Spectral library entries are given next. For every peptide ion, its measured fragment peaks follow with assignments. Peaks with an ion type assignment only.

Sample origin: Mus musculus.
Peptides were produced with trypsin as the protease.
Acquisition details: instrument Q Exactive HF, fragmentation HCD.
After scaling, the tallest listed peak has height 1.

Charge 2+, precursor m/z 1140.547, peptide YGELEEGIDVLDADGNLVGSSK
- 129.10 0.37 y1-H2O
- 136.08 0.48 imm(Y)
- 187.07 0.34 internal GE
- 221.09 0.44 b2
- 234.14 0.24 y2
- 243.13 0.53 internal EL
- 300.16 0.52 internal GEL
- 350.13 1.00 b3
- 372.18 0.15 internal ELE
- 378.20 0.85 y4
- 429.19 0.26 internal GELE
- 463.22 0.24 b4
- 477.27 0.41 y5
- 590.35 0.23 y6
- 761.42 0.60 y8
- 876.44 0.18 y9
- 947.48 0.38 y10
- 1062.51 0.36 y11
- 1175.60 0.35 y12
- 1274.65 0.19 y13
- 1389.68 0.27 y14
- 1559.81 0.19 y16
Probability: 99%